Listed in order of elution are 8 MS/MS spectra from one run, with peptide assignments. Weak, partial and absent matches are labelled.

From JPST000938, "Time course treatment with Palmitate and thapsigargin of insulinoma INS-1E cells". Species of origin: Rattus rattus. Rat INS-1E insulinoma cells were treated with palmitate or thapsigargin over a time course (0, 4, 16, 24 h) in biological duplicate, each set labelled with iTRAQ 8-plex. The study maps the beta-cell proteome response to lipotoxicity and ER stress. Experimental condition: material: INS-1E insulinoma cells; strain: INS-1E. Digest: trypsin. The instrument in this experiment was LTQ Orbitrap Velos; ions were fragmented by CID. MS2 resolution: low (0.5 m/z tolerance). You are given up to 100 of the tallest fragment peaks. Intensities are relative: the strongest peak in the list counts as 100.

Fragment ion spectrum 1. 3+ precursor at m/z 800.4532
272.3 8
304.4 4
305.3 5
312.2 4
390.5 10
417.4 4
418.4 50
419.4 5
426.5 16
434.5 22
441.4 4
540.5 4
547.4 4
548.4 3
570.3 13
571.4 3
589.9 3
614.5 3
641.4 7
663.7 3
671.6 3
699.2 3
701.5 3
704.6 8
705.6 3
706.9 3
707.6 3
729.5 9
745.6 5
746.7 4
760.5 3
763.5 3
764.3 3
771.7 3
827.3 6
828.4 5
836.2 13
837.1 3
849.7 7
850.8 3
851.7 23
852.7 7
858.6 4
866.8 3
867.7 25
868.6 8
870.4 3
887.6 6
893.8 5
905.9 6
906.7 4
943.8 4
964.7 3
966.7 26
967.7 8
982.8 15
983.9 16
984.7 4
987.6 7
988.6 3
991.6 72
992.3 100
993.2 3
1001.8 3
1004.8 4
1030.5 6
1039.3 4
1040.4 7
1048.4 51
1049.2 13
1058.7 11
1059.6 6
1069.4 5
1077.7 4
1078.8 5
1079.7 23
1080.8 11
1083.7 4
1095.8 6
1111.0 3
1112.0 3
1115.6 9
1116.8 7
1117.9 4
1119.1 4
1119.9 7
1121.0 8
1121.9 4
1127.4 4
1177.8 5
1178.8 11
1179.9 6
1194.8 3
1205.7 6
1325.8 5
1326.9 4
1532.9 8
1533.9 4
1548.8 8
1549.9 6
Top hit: unassigned

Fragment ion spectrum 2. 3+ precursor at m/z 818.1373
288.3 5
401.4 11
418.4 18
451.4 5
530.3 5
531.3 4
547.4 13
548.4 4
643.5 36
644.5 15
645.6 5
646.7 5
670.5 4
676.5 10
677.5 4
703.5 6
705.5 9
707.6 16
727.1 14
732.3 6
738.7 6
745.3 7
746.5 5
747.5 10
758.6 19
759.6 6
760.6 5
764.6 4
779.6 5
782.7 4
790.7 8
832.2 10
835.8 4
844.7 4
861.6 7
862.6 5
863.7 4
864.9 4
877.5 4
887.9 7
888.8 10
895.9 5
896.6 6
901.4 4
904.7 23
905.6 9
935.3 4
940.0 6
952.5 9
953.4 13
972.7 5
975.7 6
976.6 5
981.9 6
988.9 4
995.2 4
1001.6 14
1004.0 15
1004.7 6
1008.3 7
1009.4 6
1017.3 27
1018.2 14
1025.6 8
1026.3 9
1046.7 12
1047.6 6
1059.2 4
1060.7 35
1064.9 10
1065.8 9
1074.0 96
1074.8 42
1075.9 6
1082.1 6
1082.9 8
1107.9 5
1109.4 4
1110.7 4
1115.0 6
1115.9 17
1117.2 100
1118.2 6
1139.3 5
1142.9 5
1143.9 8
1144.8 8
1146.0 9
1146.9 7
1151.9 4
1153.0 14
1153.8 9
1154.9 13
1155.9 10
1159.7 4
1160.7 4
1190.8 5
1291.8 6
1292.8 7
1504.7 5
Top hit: [+304.2054]-LEEANNALTK[+304.2054]DIELLR at M+2 (confidence 65%); alternatively [+304.2054]-LEEANN[+0.9840]ALTK[+304.2054]DIELLR at M+1 (confidence 25%); alternatively [+304.2054]-LEEAN[+0.9840]NALTK[+304.2054]DIELLR at M+1 (confidence 10%)
A deamidated peptide is hard to tell from a heavier isotope of the unmodified one.
From protein: Rho-associated protein kinase 1 (Rock1, Q63644)
Assigned peaks under the best match: 288.3 [y2], 401.4 [y3], 418.4 [b1], 530.3 [y4], 547.4 [b2], 548.4 [b2 isotope], 643.5 [y5], 644.5 [y5 isotope], 646.7 [y8^2], 676.5 [b3], 677.5 [b3 isotope], 738.7 [y10^2], 747.5 [b4], 758.6 [y6], 759.6 [y6 isotope], 861.6 [b5], 862.6 [b5 isotope], 904.7 [b11^2], 975.7 [b6], 976.6 [b6 isotope], 1017.3 [y15^2], 1025.6 [b13^2], 1046.7 [b7], 1047.6 [b7 isotope], 1159.7 [b8], 1190.8 [y7], 1291.8 [y8]

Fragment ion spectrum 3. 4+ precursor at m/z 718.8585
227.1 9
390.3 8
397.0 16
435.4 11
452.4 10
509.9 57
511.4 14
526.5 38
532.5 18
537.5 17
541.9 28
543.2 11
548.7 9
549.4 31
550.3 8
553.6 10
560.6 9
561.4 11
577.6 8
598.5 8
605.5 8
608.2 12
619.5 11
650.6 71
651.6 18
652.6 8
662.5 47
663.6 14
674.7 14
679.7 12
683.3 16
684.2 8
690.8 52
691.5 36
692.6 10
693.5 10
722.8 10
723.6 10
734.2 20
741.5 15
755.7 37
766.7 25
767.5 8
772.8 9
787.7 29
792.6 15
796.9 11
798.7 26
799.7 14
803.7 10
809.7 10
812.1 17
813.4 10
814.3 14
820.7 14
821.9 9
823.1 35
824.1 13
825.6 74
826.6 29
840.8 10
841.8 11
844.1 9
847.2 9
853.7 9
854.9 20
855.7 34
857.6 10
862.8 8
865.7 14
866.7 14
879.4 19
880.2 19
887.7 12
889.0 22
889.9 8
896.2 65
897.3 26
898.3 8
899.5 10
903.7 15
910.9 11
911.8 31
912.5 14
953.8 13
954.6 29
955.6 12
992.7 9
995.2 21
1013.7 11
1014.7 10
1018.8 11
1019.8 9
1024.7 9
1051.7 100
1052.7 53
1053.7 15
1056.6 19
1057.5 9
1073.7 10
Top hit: [+304.2054]-RVFIM[+15.9949]DSC[+57.0215]DELIPEYLNFIR with a sodium ion in place of a proton (+21.982 Da); the site is not settled (confidence 90%)
From protein: Heat shock protein HSP 90-beta (Hsp90ab1, P34058)
Assigned peaks: 435.4 [y3], 526.5 [y8^2], 541.9 [b6^2], 549.4 [y4], 550.3 [y4 isotope], 662.5 [y5], 663.6 [y5 isotope], 772.8 [y12^2], 798.7 [b10^2], 825.6 [y6], 826.6 [y6 isotope], 896.2 [y14^2], 911.8 [b12^2], 953.8 [y15^2], 954.6 [y7], 955.6 [y7 isotope], 1024.7 [b14^2], 1051.7 [y8], 1052.7 [y8 isotope]

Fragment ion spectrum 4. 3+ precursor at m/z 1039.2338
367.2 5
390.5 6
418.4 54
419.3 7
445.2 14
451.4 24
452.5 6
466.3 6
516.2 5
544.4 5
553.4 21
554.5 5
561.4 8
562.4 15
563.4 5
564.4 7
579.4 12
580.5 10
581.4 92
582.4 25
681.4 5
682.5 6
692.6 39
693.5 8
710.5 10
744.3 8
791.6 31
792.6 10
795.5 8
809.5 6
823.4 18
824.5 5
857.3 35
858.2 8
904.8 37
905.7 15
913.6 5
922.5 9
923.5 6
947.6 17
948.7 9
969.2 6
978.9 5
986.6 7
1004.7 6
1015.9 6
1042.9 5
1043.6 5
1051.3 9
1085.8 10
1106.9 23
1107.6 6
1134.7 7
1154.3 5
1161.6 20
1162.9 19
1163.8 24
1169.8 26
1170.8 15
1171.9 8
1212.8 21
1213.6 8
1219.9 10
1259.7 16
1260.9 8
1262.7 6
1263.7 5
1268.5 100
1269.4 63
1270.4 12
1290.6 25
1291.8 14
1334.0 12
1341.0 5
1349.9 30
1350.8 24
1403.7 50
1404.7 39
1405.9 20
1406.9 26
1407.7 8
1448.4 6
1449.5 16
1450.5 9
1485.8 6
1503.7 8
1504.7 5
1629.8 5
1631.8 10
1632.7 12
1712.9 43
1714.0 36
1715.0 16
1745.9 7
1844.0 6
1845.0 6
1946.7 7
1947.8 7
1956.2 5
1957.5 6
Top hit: [+304.2054]-LYPPGDVDEIPEW[+31.9898]VHQLVIQK[+304.2054] (confidence 85%); alternatively something else (confidence 15%)
Modifications: an iTRAQ 8-plex tag on the N-terminus, dioxidation on W13 and an iTRAQ 8-plex tag on K21; Precursor error: -1.8 ppm; From protein: RNA demethylase ALKBH5 (Alkbh5, D3ZKD3); Order not shown by the fragments: P4-D6, V7-D8, P11-E12, W13-V14, H15-Q16
Assigned peaks: 418.4 [b1], 419.3 [b1 isotope], 451.4 [y1], 452.5 [y1 isotope], 553.4 [a2], 561.4 [y2-H2O], 562.4 [y2-NH3], 579.4 [y2], 581.4 [b2], 582.4 [b2 isotope], 692.6 [y3], 791.6 [y4], 792.6 [y4 isotope], 857.3 [y11^2], 904.8 [y5], 905.7 [y5 isotope], 913.6 [y12^2], 947.6 [b6], 948.7 [b6 isotope], 969.2 [y13-H2O^2], 1106.9 [b16^2], 1161.6 [b8], 1169.8 [y7], 1170.8 [y7 isotope], 1212.8 [b18^2], 1219.9 [y18^2], 1262.7 [a9], 1268.5 [y19^2], 1290.6 [b9], 1291.8 [b9 isotope], 1349.9 [y20^2], 1403.7 [b10], 1404.7 [b10 isotope], 1629.8 [b12], 1712.9 [y11], 1714.0 [y11 isotope]

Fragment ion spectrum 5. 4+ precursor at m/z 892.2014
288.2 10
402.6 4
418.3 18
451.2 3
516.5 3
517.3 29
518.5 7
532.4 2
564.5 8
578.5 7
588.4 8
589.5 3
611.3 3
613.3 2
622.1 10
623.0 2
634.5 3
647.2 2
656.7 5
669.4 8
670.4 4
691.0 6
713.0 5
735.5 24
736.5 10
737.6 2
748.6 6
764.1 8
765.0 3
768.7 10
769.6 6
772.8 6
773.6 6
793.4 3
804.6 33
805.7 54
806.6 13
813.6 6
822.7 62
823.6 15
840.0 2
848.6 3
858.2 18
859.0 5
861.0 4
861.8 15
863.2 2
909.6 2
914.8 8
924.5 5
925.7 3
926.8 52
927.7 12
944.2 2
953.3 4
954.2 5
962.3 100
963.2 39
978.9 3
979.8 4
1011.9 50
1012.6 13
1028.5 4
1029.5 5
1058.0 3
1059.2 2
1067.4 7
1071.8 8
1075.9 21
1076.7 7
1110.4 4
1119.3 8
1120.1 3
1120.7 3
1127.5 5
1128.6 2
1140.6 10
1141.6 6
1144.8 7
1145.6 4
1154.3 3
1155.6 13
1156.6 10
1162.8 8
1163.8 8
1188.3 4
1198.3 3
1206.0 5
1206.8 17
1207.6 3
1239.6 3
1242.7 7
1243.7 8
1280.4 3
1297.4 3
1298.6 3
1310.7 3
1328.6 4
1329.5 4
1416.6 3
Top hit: [+304.2054]-LVAFC[+57.0215]P[+15.9949]FSSSQVALENANAVSEGVVHEDLR (confidence 75%); alternatively something else (confidence 25%)
Assigned peaks: 288.2 [y2], 418.3 [b1], 517.3 [b2], 518.5 [b2 isotope], 532.4 [y4], 588.4 [b3], 589.5 [b3 isotope], 669.4 [y5], 670.4 [y5 isotope], 735.5 [b4], 736.5 [b4 isotope], 804.6 [y23^3], 805.7 [y15^2], 822.7 [b12^2], 858.2 [b13^2], 924.5 [y8], 925.7 [y8 isotope], 926.8 [y17^2], 962.3 [y18^2], 1011.9 [y19^2], 1075.9 [y20^2], 1119.3 [y21^2], 1140.6 [y10], 1141.6 [y10 isotope], 1155.6 [b7], 1156.6 [b7 isotope], 1162.8 [y22^2], 1239.6 [y11], 1242.7 [b8], 1310.7 [y12]

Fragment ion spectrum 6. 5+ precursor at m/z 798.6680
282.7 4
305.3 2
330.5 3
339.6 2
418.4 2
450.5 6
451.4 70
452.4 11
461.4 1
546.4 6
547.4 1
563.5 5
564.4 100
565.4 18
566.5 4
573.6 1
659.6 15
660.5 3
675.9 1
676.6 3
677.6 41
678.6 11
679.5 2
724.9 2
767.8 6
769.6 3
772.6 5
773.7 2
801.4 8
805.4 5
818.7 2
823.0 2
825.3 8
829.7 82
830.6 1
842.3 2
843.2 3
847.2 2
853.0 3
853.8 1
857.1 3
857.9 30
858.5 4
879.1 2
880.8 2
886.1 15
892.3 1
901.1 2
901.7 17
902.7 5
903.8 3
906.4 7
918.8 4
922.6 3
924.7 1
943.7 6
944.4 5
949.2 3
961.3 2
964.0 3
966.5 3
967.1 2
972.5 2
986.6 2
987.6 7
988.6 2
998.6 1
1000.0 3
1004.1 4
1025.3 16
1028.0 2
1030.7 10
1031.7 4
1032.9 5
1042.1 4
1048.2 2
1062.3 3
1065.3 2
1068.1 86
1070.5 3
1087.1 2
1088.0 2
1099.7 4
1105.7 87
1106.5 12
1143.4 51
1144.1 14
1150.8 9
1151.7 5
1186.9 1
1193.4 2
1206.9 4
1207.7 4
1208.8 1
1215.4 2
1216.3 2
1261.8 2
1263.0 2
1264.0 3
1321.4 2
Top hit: [+304.2054]-LQLLEPFDK[+304.2054]WDGK[+304.2054]DLEDLQILIK[+304.2054] at M+3 (confidence 70%); alternatively [+304.2054]-LQ[+0.9840]LLEPFDK[+304.2054]WDGK[+304.2054]DLEDLQILIK[+304.2054] at M+2 (confidence 20%); alternatively [+304.2054]-LQLLEPFDK[+304.2054]WDGK[+304.2054]DLEDLQ[+0.9840]ILIK[+304.2054] at M+2 (confidence 10%)
A deamidated peptide is hard to tell from a heavier isotope of the unmodified one.
From protein: Aconitate hydratase, mitochondrial (Aco2, Q9ER34)
Assigned peaks under the best match: 282.7 [y2^2], 418.4 [b1], 451.4 [y1], 452.4 [y1 isotope], 546.4 [b2], 547.4 [b2 isotope], 564.4 [y2], 565.4 [y2 isotope], 659.6 [b3 or y3-H2O], 677.6 [y3], 678.6 [y3 isotope], 772.6 [b4], 901.7 [b5], 902.7 [b5 isotope], 918.8 [y5]

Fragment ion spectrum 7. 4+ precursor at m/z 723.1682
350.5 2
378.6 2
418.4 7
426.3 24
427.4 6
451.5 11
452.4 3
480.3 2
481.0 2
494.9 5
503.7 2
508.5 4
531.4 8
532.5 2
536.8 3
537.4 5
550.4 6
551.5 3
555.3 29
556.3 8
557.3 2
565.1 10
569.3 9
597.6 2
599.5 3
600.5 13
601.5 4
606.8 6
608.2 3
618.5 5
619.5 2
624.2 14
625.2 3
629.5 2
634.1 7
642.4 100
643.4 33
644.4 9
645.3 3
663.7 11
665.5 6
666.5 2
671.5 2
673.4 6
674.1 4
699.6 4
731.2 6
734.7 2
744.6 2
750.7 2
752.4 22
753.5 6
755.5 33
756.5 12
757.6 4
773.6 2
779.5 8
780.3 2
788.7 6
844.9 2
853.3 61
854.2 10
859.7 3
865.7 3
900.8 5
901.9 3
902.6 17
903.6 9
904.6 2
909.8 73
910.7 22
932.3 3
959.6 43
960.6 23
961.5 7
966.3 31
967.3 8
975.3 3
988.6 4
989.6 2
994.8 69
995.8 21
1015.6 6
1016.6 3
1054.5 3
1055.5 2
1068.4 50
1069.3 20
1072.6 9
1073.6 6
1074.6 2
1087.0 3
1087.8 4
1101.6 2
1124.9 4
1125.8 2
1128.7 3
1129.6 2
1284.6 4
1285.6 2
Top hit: [+304.2054]-ILSVPK[+304.2054]VDDEILGFISEAT[-18.0106]PR (confidence 65%); alternatively [+304.2054]-ILSVPK[+304.2054]VDDEILGFISE[-18.0106]ATPR (confidence 15%); alternatively something else (confidence 20%)
The peaks do not settle the modification site.
Assigned peaks under the best match: 418.4 [b1], 426.3 [y4], 427.4 [y4 isotope], 531.4 [b2], 532.5 [b2 isotope], 555.3 [y5], 556.3 [y5 isotope], 600.5 [b3-H2O], 601.5 [b3-H2O isotope], 618.5 [b3], 619.5 [b3 isotope], 624.2 [b6^2], 642.4 [y6], 643.4 [y6 isotope], 699.6 [b4-H2O], 755.5 [y7], 756.5 [y7 isotope], 853.3 [b10^2], 902.6 [y8], 903.6 [y8 isotope], 909.8 [b11^2], 959.6 [y9], 960.6 [y9 isotope], 966.3 [b12^2], 994.8 [b13^2], 1068.4 [b14^2], 1072.6 [y10], 1073.6 [y10 isotope], 1124.9 [b15^2]

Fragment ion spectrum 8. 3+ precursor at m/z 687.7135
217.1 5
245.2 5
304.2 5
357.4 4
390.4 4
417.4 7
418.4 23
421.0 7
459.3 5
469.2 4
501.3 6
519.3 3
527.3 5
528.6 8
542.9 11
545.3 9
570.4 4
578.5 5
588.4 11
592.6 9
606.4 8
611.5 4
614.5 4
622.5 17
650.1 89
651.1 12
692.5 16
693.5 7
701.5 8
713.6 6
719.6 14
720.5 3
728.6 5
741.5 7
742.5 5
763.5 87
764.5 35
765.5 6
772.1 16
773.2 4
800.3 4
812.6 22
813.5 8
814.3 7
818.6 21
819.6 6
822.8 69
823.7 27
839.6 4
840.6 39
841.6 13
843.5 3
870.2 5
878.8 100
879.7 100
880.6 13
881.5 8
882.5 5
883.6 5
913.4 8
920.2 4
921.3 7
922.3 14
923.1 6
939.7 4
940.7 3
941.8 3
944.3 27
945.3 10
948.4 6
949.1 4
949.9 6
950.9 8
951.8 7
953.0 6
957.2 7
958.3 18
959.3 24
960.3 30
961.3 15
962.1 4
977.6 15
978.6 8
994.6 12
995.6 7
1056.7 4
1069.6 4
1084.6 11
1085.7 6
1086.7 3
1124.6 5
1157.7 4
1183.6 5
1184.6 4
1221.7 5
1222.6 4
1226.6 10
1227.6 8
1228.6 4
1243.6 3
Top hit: unidentified